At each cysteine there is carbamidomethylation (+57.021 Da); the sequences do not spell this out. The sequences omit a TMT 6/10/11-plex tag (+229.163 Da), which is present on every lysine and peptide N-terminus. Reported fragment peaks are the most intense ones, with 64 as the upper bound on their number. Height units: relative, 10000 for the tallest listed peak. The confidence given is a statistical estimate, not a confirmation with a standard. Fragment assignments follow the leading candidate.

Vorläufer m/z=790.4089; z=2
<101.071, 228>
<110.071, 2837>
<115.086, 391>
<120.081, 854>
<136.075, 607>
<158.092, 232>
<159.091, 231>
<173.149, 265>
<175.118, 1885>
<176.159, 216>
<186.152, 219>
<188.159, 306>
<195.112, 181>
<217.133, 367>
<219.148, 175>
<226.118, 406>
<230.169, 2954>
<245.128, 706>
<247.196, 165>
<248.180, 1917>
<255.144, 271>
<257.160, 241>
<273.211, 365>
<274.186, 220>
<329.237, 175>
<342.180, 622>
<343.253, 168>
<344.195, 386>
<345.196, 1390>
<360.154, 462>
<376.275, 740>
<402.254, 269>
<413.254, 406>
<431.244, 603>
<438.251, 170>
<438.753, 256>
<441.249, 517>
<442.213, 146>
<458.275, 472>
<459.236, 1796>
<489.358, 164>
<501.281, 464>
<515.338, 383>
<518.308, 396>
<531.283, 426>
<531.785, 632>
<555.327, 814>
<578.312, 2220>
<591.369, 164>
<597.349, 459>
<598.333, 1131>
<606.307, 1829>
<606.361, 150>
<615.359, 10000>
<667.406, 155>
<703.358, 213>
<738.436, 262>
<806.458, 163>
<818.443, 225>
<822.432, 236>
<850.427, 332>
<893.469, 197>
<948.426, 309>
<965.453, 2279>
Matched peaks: y1 +R 175.118 | y2 +V 274.186 | y4 +PF 518.308 | y5 +P 615.359 | b1 +D 345.196 | b2 +N 459.236 | b3 +F 606.307 | b4 +P 703.358 | b5 +F 850.427 | b6 +D 965.453 | y1-17 158.092 | y2-17 257.160 | y4-17 501.281 | y5-17 598.333 | b2-17 442.213 | b6-17 948.426 | a2 431.244 | a3 578.312 | a5 822.432 | int(PP) 195.112 | int(FP-28) 217.133 | int(FP) 245.128 | int(PPF) 342.180 | int(PFV) 344.195 | int(PFD) 360.154 | int(PPFV) 441.249 | imm(F) 120.081 | whole tag 230.169
Match: DNFPFDPPFVR
Reliability: 99%
Next best: none
Elemental formula: C73[13C]4H107N16[15N]O19 | Calculated monoisotopic mass: 1578.8034 Da | Precursor mass error: -0.1 ppm | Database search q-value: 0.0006

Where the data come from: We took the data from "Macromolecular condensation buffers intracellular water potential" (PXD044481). Sample: Mus musculus. Conditions of this sample: material: primary lung fibroblasts; tmt channels: control, hypoosmotic, hyperosmotic, low temperature, high temperature (duplicates) mixed in one run. Digested with trypsin. The spectra come from Q Exactive, and fragmentation was by HCD.